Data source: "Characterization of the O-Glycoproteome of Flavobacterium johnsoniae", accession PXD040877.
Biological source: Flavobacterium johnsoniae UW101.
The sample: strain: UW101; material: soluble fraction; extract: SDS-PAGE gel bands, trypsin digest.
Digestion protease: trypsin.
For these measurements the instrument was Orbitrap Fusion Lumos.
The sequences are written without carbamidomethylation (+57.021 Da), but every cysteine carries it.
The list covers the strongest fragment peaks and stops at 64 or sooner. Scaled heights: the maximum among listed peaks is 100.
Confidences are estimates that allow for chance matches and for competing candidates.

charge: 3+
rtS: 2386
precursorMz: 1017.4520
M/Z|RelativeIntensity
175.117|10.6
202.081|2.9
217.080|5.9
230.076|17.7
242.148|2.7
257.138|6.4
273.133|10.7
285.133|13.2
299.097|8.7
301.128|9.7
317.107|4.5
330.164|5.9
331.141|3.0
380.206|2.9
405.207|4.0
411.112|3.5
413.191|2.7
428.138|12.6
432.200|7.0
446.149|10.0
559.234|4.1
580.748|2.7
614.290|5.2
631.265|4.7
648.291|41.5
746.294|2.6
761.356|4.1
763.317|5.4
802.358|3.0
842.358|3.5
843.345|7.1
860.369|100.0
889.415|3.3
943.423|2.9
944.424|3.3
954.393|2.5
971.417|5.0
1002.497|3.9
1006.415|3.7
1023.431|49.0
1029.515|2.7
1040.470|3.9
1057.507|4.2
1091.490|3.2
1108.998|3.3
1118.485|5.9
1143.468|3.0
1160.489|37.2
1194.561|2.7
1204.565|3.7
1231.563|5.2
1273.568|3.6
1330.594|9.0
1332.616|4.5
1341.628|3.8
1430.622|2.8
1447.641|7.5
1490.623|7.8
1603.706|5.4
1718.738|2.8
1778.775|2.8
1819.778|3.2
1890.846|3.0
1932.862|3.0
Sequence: NDSELQFHFLTDLCGIHYPDNESE(me)R, 0.85
PTMs: methylation on E24; Elemental formula: C132H192N36O46S; Calculated monoisotopic mass: 3049.3512 Da; Residues the ladder does not order: N1-D2, Q6-F7, N21-E22, S23-E24
Peak annotations:
y1: 175.12
a2: 202.08
int SE: 217.08
b2: 230.08
int LQ: 242.15
int FH-28: 257.14
int HY-28: 273.13
int FH: 285.13
b3-18: 299.10
int HY: 301.13
b3: 317.11
int SEL: 330.16
int LCG: 331.14
y3: 405.21
int QFH: 413.19
b4-18: 428.14
int FHF: 432.20
b4: 446.15
b5: 559.23
y9^2+: 580.75
y5-17: 631.27
y5: 648.29
y6-17: 746.29
y6: 763.32
y13^2+: 802.36
y7-18: 842.36
y7-17: 843.35
y7: 860.37
a8: 943.42
a8 isotope: 944.42
b8-17: 954.39
b8: 971.42
y8: 1023.43
y17^2+: 1040.47
y18^2+: 1109.00
b9: 1118.49
y9-17: 1143.47
y9: 1160.49
b10: 1231.56
y10: 1273.57
y11: 1330.59
b11: 1332.62
b12-17: 1430.62
b12: 1447.64
y12: 1490.62
y13: 1603.71
y14: 1718.74
y15: 1819.78
b16: 1890.85
y16: 1932.86